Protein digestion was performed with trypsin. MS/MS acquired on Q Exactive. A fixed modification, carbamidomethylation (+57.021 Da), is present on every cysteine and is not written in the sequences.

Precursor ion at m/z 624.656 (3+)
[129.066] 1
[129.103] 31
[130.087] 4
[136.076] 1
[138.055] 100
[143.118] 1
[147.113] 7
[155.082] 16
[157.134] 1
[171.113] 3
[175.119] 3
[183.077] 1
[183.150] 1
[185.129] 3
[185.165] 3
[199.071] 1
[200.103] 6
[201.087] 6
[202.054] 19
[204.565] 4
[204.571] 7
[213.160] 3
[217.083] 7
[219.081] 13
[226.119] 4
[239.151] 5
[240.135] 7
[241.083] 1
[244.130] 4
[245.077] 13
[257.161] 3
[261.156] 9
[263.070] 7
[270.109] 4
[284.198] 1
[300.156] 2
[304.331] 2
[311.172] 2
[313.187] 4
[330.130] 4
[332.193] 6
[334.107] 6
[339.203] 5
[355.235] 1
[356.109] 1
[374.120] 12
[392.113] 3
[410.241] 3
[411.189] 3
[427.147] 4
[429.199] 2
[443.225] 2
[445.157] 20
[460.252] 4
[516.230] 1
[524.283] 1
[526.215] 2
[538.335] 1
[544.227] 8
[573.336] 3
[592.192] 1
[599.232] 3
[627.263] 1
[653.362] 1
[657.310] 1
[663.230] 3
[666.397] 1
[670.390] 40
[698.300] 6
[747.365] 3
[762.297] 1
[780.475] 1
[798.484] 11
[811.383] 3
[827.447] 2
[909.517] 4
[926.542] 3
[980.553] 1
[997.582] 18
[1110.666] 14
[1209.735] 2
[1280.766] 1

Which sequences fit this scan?
1. AM[+15.9949]DEEAVIAQKPLQANK (prob. 99%)

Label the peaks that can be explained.
147.11 (y1 +K), 261.16 (y2 +N), 332.19 (y3 +A), 460.25 (y4 +Q), 573.34 (y5 +L), 670.39 (y6 +P), 798.48 (y7 +K), 926.54 (y8 +Q), 997.58 (y9 +A), 1110.67 (y10 +I), 1209.74 (y11 +V), 1280.77 (y12 +A), 827.45 (y15^2 +DEE), 219.08 (b2 +AM[+15.9949]), 334.11 (b3 +D), 592.19 (b5 +EE), 663.23 (b6 +A), 762.30 (b7 +V), 129.10 (y1-H2O), 130.09 (y1-NH3), 244.13 (y2-NH3), 443.23 (y4-NH3), 653.36 (y6-NH3), 909.52 (y8-NH3), 980.55 (y9-NH3), 155.08 (b2-CH4SO), 270.11 (b3-CH4SO), 599.23 (b6-CH4SO), 698.30 (b7-CH4SO), 811.38 (b8-CH4SO), 284.20 (int AVI), 300.16 (int EAV), 313.19 (int IAQ), 330.13 (int EEA), 339.20 (int PLQ), 355.24 (int AVIA), 356.11 (int DEE-H2O), 374.12 (int DEE), 392.11 (int M[+15.9949]DE), 410.24 (int PLQA), 429.20 (int EEAV), 445.16 (int DEEA), 524.28 (int PLQAN)